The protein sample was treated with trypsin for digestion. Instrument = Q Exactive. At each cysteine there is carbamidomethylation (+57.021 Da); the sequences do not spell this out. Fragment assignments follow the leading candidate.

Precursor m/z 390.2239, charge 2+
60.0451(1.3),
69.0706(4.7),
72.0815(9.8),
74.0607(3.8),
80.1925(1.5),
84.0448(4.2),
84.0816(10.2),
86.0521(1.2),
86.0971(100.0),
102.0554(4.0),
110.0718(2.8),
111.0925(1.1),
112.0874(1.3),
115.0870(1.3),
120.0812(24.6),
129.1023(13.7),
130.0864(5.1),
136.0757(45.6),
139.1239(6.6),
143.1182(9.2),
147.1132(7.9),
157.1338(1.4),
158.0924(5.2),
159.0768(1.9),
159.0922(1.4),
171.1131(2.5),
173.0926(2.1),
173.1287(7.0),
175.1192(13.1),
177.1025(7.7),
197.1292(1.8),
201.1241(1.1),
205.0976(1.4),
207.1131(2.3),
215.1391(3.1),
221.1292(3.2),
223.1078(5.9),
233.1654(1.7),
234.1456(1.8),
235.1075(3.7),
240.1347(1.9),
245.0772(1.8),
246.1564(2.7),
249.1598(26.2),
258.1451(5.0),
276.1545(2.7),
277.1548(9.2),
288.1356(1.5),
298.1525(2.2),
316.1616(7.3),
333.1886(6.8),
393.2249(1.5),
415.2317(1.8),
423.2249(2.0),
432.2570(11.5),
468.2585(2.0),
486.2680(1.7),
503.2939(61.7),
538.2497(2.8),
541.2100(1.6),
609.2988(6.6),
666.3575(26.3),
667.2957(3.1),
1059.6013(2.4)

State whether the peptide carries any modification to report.
No modifications to list.

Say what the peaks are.
mz,ion
86.0971,imm(L/I)
503.2939,y5
136.0757,imm(Y)
666.3575,y6
249.1598,a2
175.1192,y1
432.2570,y4
72.0815,imm(V)
143.1182,int(AV-28)
277.1548,b2
316.1616,y3-17
333.1886,y3
158.0924,y1-17
258.1451,int(VGT)
74.0607,imm(T)
235.1075,int(YA)
171.1131,int(AV)
207.1131,int(YA-28)
159.0768,int(GT)
240.1347,int(VGT-18)
415.2317,y4-17
486.2680,b5-18
112.0874,imm(R-17)

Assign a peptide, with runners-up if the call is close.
{"IYAVGTR": 0.85, "none of these": 0.15}

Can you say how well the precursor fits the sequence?
Taking 390.2241 as the calculated m/z, the error equals -0.6 ppm.